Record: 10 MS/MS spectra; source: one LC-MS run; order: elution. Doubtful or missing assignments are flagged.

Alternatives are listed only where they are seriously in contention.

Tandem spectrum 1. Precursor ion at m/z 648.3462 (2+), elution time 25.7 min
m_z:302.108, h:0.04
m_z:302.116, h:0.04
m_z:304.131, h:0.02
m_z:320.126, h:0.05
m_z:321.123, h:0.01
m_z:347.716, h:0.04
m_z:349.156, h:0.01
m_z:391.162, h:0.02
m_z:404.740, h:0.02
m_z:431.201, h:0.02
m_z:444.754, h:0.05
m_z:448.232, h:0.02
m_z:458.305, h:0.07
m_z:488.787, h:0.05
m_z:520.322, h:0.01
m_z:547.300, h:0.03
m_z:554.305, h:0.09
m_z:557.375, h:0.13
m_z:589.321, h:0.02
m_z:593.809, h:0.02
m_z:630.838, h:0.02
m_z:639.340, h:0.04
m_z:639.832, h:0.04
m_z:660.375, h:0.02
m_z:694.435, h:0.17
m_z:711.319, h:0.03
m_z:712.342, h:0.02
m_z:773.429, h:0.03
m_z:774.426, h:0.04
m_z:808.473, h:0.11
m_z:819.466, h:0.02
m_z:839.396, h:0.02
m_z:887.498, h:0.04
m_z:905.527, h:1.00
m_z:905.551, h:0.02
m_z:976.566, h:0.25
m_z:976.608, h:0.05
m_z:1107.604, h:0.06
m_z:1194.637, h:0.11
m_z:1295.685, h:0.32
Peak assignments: 302.116: b3-H2O; 320.126: b3; 347.716: y6^2; 391.162: b4; 404.740: y7^2; 444.754: y8-NH3^2; 458.305: y4; 488.787: y9^2; 547.300: internal-PNHVV; 554.305: y10^2; 557.375: y5; 639.340: precursor-H2O^2; 639.832: precursor-NH3^2; 694.435: y6; 808.473: y7; 905.527: y8; 976.566: y9; 1107.604: y10; 1194.637: y11; 1295.685: precursor
Possible sequences: {"TSMAPNHVVLAR": 0.99}
PTMs: none; Molecular formula: C55H94N18O16S; Matched intensity: 85%; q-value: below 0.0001; Stretches of unproven order: V9-R12

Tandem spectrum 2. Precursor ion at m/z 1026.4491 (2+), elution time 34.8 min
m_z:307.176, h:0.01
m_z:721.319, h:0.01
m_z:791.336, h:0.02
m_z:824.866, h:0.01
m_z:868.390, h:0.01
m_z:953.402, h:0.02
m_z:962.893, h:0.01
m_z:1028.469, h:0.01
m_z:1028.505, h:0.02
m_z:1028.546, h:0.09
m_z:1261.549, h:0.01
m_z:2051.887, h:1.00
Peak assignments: 791.336: b8; 868.390: y14^2; 953.402: b17^2; 1261.549: b12; 2051.887: precursor
Possible sequences: {"STGAADKC[Carbamidomethyl]PLMEC[Carbamidomethyl]EFAHK": 0.60}

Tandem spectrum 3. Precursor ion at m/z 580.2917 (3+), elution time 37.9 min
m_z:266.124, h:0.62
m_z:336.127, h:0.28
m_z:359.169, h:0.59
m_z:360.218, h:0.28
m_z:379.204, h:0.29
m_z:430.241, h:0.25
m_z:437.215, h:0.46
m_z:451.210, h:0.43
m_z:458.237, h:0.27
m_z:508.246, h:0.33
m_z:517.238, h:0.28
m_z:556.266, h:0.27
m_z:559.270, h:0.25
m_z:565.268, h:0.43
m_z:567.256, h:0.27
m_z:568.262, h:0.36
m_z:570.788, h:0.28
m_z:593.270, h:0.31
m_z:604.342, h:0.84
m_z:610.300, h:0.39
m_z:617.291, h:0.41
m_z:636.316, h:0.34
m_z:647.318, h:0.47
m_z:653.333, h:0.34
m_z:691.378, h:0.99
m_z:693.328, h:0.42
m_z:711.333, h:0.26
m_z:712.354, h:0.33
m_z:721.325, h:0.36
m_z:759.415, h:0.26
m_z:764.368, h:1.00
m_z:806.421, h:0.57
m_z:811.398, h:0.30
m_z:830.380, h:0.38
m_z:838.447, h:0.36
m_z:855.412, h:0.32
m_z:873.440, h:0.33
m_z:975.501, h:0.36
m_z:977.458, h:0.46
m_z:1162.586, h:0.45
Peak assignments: 266.124: b3; 359.169: internal-PFN; 360.218: y3; 379.204: b4; 437.215: internal-HGLE; 451.210: b8^2; 458.237: internal-PFNV; 508.246: b5; 559.270: b10-H2O^2; 568.262: b10^2; 604.342: y5; 636.316: b6; 691.378: y6; 764.368: b7; 838.447: y7; 975.501: y8
Possible sequences: {"AHGLEQQHFSPFNVK": 0.99}
PTMs: none; Molecular formula: C79H115N23O22; Matched intensity: 48%; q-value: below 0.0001; Stretches of unproven order: A1-G3, P11-F12, N13-K15

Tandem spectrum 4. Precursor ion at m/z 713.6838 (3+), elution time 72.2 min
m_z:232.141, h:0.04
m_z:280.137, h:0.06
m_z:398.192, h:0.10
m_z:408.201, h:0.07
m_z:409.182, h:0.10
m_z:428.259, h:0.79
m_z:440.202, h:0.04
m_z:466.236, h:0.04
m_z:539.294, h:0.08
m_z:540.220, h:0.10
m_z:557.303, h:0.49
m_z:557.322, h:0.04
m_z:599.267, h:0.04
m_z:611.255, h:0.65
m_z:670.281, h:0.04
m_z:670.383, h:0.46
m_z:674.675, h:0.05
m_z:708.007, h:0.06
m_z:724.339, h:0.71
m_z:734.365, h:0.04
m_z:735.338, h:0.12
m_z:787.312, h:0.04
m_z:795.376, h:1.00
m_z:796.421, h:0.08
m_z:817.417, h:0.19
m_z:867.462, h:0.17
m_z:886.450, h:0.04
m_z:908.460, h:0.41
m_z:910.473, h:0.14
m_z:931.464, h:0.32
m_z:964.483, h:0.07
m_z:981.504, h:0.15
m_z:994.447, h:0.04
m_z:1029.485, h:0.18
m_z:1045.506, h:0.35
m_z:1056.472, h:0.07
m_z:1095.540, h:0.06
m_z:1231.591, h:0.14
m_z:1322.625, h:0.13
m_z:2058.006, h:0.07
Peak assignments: 232.141: y2; 280.137: b3; 398.192: b8^2; 409.182: b4; 428.259: y4; 466.236: y8^2; 539.294: y5-H2O; 540.220: b5; 557.303: y5; 611.255: b6; 670.383: y6; 708.007: precursor-NH3^3; 724.339: b7; 735.338: b13^2; 795.376: b8; 817.417: y7; 867.462: y8-CH4SO; 908.460: b9; 931.464: y8; 981.504: y9-CH4SO; 1045.506: y9; 1231.591: y10; 1322.625: b12
Possible sequences: {"AHAEMAIALWNNM[Oxidation]LEPVGR": 0.99}
PTMs: oxidation on M13; Molecular formula: C93H147N27O27S2; Matched intensity: 86%; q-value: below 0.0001; Stretches of unproven order: A1-A3, P16-V17, G18-R19

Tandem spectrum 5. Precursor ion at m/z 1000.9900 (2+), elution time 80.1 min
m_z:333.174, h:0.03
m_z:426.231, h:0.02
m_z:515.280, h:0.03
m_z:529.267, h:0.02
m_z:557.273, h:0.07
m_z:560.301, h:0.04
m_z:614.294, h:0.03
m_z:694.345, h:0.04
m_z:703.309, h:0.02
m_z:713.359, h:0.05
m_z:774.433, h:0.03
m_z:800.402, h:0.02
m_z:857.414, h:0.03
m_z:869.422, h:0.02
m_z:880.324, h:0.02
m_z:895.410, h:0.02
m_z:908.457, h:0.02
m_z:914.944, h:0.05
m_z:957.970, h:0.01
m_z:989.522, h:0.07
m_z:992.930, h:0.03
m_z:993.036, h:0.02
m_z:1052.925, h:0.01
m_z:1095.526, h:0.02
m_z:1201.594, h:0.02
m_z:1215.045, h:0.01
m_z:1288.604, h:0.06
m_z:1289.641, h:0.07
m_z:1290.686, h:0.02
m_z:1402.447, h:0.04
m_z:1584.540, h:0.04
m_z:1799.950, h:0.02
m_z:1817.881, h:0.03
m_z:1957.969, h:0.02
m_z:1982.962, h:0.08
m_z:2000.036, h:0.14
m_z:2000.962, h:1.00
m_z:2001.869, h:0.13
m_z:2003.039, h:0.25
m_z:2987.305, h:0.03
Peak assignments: 426.231: b4; 557.273: b5; 614.294: b6; 694.345: y6; 713.359: b7; 800.402: b8; 857.414: y7; 869.422: b9-H2O; 1201.594: y11; 1288.604: y12; 1289.641: b13-H2O; 2000.962: precursor
Possible sequences: {"SPLQMGVSSSGLYGLSFDR": 0.90}
PTMs: none; Molecular formula: C87H137N23O29S; Matched intensity: 54%; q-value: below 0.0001; Stretches of unproven order: S1-Q4, S9-L12, G14-R19

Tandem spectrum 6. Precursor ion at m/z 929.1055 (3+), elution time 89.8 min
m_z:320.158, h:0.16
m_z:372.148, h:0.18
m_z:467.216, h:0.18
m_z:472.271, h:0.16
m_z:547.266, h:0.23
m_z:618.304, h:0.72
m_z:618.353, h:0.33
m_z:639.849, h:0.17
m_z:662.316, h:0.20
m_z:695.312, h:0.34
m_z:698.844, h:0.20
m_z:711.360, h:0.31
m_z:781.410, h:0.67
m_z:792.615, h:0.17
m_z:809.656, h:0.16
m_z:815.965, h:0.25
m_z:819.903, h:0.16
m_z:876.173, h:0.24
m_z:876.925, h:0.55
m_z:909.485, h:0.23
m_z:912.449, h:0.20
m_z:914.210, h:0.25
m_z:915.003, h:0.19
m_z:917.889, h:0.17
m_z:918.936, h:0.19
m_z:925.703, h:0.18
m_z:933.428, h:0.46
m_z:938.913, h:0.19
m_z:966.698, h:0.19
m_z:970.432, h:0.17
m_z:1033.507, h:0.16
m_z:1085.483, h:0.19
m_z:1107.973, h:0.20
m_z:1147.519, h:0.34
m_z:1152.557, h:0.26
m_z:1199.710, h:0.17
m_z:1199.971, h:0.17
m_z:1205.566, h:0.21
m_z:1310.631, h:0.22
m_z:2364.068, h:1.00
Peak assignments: 372.148: internal-QQD; 467.216: y8^2; 547.266: y5; 618.304: y6; 618.353: b7; 695.312: y12^2; 781.410: b8; 909.485: b9; 933.428: y8; 938.913: y16^2; 1147.519: y10; 1152.557: b11; 2364.068: y20
Possible sequences: {"APPGVPVYQQDPFQNDVWEALDGDK": 0.90}
PTMs: none; Molecular formula: C126H181N31O41; Matched intensity: 48%; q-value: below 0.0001; Stretches of unproven order: A1-V5, P6-V7, Q10-D11, P12-F13, Q14-N15, D16-V17, W18-E19, L21-K25

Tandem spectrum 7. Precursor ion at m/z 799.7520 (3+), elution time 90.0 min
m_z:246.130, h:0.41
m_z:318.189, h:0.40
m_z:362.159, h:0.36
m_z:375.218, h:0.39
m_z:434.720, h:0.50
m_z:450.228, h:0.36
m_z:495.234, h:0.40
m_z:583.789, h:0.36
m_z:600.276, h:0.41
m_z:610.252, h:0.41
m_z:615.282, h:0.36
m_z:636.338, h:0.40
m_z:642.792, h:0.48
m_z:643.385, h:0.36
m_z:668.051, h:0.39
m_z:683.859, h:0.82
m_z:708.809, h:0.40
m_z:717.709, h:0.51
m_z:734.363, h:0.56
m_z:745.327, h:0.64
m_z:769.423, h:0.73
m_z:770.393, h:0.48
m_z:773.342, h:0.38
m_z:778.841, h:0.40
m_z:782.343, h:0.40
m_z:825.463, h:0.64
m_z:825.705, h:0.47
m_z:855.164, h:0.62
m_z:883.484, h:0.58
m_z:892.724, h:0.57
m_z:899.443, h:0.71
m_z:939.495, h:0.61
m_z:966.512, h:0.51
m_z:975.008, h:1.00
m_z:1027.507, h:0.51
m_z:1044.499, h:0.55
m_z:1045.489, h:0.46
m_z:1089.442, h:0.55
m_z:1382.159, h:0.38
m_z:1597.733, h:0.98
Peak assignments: 683.859: y11^2; 717.709: y19^3; 825.463: y14^2; 939.495: y16^2; 966.512: y17-NH3^2; 975.008: y17^2
Possible sequences: {"VFAMANNLVAVQIQHIC[Carbamidomethyl]EAIR": 0.60}

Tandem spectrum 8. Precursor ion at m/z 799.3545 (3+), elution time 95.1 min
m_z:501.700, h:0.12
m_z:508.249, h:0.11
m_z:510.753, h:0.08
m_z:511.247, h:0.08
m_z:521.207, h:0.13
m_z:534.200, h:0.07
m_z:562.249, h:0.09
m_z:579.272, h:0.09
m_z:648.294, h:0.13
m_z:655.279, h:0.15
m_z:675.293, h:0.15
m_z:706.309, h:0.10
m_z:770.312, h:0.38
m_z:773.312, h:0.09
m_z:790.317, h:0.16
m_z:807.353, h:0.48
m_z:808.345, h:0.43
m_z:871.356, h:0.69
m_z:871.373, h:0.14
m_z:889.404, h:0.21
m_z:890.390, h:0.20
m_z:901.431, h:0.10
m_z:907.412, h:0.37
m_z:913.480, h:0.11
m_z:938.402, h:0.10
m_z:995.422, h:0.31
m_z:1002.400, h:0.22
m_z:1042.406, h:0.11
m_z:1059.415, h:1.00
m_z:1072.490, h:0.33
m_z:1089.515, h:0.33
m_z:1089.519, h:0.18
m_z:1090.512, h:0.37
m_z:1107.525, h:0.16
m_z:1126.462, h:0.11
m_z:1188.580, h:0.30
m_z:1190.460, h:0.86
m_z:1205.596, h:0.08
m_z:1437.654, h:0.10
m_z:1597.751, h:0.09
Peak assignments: 562.249: b5-NH3; 579.272: b5; 808.345: b7; 889.404: b8-H2O; 890.390: b8-NH3; 907.412: b8; 1089.519: b10-H2O; 1090.512: b10-NH3; 1107.525: b10
Possible sequences: {"TSYNLNDVLSEMGMTDMFGDR": 0.60}

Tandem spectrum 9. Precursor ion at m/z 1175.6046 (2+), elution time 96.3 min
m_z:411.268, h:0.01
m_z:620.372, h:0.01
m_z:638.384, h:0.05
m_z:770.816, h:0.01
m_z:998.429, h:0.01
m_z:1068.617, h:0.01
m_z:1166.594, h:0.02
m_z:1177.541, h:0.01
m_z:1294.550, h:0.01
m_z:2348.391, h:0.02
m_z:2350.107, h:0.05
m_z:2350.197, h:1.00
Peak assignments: 411.268: b4; 620.372: b6-H2O; 638.384: b6; 1068.617: b10; 1166.594: precursor-H2O^2; 2350.197: precursor
Possible sequences: {"LPSLINPYAVAMASYALANENK": 0.60}

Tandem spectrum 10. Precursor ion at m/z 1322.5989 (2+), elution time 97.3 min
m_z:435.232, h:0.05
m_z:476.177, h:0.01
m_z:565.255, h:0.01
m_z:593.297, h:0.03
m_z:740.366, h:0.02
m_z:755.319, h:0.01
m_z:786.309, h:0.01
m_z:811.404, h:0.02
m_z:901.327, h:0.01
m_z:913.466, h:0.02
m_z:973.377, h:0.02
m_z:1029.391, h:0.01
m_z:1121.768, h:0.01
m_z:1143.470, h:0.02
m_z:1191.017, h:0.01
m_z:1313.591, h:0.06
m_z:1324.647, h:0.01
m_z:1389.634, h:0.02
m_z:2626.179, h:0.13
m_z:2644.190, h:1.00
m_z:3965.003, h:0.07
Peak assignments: 435.232: y3; 476.177: b5; 593.297: y5; 740.366: y6; 786.309: b7; 811.404: y7; 901.327: b8; 1029.391: b10; 1313.591: precursor-H2O^2; 1389.634: y12; 2644.190: precursor
Possible sequences: {"DGM[Oxidation]GVFYDAGLLFESNTAFGTPYR": 0.90}
PTMs: oxidation on M3; Molecular formula: C120H170N28O38S; Matched intensity: 80%; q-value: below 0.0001; Stretches of unproven order: D1-V5, F6-Y7, A9-G10, F13-T17, G20-T21, P22-R24

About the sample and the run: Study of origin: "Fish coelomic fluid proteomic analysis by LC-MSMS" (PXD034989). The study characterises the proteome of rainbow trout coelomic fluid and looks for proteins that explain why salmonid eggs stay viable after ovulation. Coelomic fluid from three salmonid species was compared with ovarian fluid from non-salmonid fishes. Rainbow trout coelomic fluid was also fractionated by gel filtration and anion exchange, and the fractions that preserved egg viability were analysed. Digested with trypsin. Acquisition was done on timsTOF Pro.